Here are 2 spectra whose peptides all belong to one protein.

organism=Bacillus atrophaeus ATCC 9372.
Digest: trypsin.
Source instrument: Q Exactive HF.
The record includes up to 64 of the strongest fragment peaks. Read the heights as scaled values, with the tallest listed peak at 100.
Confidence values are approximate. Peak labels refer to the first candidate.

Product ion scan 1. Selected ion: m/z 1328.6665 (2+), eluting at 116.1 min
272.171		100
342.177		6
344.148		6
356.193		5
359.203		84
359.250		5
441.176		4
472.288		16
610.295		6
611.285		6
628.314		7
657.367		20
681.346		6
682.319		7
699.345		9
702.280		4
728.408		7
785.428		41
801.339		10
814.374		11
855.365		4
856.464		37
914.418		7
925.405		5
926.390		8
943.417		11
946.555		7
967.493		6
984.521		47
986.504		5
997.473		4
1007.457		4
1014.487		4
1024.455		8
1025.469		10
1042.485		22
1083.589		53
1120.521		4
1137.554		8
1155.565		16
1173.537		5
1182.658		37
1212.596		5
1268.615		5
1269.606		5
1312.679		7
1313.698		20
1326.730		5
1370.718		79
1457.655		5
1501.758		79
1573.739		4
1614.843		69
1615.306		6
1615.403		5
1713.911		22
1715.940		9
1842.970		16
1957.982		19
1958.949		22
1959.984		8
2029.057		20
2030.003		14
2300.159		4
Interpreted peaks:
359.20 → y3 +PSR
472.29 → y4 +I
657.37 → y6 +GQ
728.41 → y7 +A
785.43 → y8 +G
856.46 → y9 +A
984.52 → y10 +Q
1083.59 → y11 +V
1182.66 → y12 +V
1313.70 → y13 +M
1370.72 → y14 +G
1501.76 → y15 +M
1614.84 → y16 +I
1713.91 → y17 +V
1842.97 → y18 +E
1957.98 → y19 +D
356.19 → b4
699.35 → b8
814.37 → b9 +D
943.42 → b10 +E
1042.49 → b11 +V
1155.57 → b12 +I
1573.74 → b16
342.18 → y3-17
967.49 → y10-17
610.30 → b7-18
611.29 → b7-17
682.32 → b8-17
925.41 → b10-18
926.39 → b10-17
1137.55 → b12-18
1457.66 → b15-17
1014.49 → a11
344.15 → internal DEV
Match: AGINGSQADEVIMGMVVQAGAGQIPSR (prob. 0.99)

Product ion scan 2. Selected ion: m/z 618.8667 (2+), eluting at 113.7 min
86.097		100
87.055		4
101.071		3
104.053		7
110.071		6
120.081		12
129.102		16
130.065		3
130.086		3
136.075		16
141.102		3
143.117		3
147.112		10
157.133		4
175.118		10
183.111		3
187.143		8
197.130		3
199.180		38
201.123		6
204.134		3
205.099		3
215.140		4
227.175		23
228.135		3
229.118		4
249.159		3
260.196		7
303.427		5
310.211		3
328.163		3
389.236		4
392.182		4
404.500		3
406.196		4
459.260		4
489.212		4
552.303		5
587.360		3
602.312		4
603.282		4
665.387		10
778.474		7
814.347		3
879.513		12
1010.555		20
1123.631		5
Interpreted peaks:
147.11 → y1 +K
260.20 → y2 +L
389.24 → y3 +E
552.30 → y4 +Y
665.39 → y5 +I
778.47 → y6 +L
879.51 → y7 +T
1010.56 → y8 +M
1123.63 → y9 +L
227.18 → b2 +IL
459.26 → b4 +MT
129.10 → y1-18
130.09 → y1-17
199.18 → a2
187.14 → internal TL-28
197.13 → internal TL-18
215.14 → internal TL
406.20 → internal IYE
86.10 → Imm-L/I
104.05 → Imm-M
136.08 → Imm-Y
Match: ILMTLIYELK (prob. 0.99)

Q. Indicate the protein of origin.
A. acetyl-CoA C-acetyltransferase (BATR1942_10390, A0ABM5LYN8).

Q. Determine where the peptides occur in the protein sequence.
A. AGINGSQADEVIMGMVVQAGAGQIPSR (41-67), ILMTLIYELK (358-367).

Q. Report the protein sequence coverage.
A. Residue count: 37 covered of 393 total (9%).